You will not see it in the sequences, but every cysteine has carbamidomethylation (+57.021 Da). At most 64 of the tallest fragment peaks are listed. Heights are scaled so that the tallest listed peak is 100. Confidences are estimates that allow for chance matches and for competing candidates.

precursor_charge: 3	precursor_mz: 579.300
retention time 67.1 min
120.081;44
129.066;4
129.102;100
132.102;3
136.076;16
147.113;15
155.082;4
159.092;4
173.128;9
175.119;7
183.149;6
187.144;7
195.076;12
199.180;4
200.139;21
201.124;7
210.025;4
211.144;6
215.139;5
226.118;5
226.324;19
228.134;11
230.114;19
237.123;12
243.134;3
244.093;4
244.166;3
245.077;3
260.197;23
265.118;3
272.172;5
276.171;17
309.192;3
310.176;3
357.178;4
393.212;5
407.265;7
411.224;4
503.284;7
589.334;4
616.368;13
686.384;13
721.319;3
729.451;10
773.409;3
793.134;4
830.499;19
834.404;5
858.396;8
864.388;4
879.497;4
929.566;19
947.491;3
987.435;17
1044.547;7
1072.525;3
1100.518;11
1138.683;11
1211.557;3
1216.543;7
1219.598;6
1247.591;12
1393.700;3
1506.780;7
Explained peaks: 120.081 = immonium F | 132.102 = y1 | 230.114 = b2 | 260.197 = y2 | 407.265 = y3 | 1216.543 = b10 | 1506.780 = y12
Candidate: TQTLRDQEDEIFKL (confidence 90%)
Matched intensity: 17%
Cleavages seen: 5 of 13
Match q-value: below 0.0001
Protein match: LysM and putative peptidoglycan-binding domain-containing protein 1 (Lysmd1, Q5HZA4)
Location: 214-227
Protein's organism: Rattus norvegicus
Stretches of unproven order: T1-Q2, T3-E10
Likely co-fragmented peptide: QVVTLLNELK, 2+, precursor 578.85. Ions: 147.113 = y1 | 228.134 = b2 | 503.284 = y4 | 616.368 = y5 | 729.451 = y6 | 830.499 = y7 | 929.566 = y8

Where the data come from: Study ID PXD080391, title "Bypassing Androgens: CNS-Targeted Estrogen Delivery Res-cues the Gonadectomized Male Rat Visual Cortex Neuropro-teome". Taxon: Rattus norvegicus. Sample conditions: strain: Brown Norway; material: visual cortex. Peptides were produced with trypsin as the protease. Note that the instrument was Orbitrap Exploris 480.